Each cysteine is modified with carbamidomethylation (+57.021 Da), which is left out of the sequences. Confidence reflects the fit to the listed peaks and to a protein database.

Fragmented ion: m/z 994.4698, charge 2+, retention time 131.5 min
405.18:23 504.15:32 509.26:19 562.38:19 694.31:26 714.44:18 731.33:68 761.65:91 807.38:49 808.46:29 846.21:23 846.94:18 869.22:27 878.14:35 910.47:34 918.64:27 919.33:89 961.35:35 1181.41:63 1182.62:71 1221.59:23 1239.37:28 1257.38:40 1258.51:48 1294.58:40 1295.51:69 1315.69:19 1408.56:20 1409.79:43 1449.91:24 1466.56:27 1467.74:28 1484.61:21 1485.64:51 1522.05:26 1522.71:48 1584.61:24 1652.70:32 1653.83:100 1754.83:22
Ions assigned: 405.18 [b3+], 504.15 [b4+], 694.31 [y6+], 714.44 [b6-NH3+], 731.33 [b6+], 807.38 [y7+], 808.46 [y7+ 13C], 846.21 [b7+], 961.35 [b8+], 1181.41 [b10+], 1239.37 [y11-H2O+], 1257.38 [y11+], 1294.58 [b11+], 1408.56 [b12+], 1466.56 [y13-H2O+], 1484.61 [y13+], 1652.70 [b14+]
Peptide call: YQLVNIDDGYLNLMTTD
Est. probability: 0.99
PTMs: none
Monoisotopic mass: 1986.9245 Da
Error: +0.3 ppm
Intensity explained: 38%
Bond coverage: 9 of 16
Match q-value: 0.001
Precursor neutral mass: 1986.925 Da
Cleavage: one end was not made by the enzyme
Residues whose order the peaks leave open: Y1-L3, N5-I6, G9-Y10, L13-M14, T15-D17

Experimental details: Source species: Schizosaccharomyces pombe OY26. The sample: strain: oy26; material: whole cell lysate; extract: in-gel digest with GluC. The enzyme used for digestion was Glu-C. Recorded with CID fragmentation (instrument: LTQ Orbitrap Elite). Fragment tolerance: 0.5 m/z.